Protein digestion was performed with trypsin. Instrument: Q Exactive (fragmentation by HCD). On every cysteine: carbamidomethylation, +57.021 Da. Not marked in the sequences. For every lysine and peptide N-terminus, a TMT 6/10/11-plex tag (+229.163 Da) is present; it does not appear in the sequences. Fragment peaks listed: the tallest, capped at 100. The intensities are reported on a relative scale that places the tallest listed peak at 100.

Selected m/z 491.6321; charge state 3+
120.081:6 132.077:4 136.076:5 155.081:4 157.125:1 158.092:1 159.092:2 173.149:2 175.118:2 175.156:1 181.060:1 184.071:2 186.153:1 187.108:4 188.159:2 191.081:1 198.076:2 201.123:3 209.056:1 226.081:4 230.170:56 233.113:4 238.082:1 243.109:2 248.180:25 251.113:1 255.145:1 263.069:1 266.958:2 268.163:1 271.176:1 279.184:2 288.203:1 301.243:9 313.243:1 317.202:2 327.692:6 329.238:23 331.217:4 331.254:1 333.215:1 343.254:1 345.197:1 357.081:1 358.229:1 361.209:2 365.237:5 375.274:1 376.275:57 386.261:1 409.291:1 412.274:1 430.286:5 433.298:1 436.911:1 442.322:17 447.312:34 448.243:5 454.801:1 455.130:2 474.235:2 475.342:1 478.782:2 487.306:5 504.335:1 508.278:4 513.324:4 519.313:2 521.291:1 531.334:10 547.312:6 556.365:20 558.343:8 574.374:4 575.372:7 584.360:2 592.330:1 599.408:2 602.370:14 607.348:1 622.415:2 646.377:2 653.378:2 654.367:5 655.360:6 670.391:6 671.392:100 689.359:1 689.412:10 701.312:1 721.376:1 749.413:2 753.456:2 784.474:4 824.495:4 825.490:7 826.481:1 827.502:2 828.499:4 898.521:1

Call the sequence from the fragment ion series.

The 3+ precursor at m/z 491.6321 corresponds to a neutral mass of 1471.874 Da.

y series from the C-terminal end, starting value H2O + H+ (19.018):
y1 376.275: +357.257 = K(+229.16)
y2 447.312: +71.037 = A
y3 575.372: +128.060 = Q
y4 689.412: +114.040 = N
Step from the final y ion to the whole peptide (MH+): 783.47 = residues left unassigned

The b ions, taken from the N-terminus, build up from a proton (1.007):
b1 329.238: +328.231 = V with the terminal +229.16
b2 442.322: +113.084 = L/I
b3 556.365: +114.043 = N
b4 671.392: +115.027 = D
b5 784.474: +113.082 = L/I
b6 898.521: +114.047 = N
Delta (MH+ - H2O - last b): 556.35 = residues left unassigned

Match = VLNDINQAK, mass (calc.) = 1471.876 Da. The ladders do not distinguish L from I.

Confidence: 99%
Ions assigned:
tag ion: 230.170
NQ internal: 243.109
a1: 301.243
b1: 329.238
y1: 376.275
y2-NH3: 430.286
b2: 442.322
y2: 447.312
b3: 556.365
y3-NH3: 558.343
y3: 575.372
b4-H2O: 653.378
b4-NH3: 654.367
b4: 671.392
y4: 689.412
b5: 784.474
b6: 898.521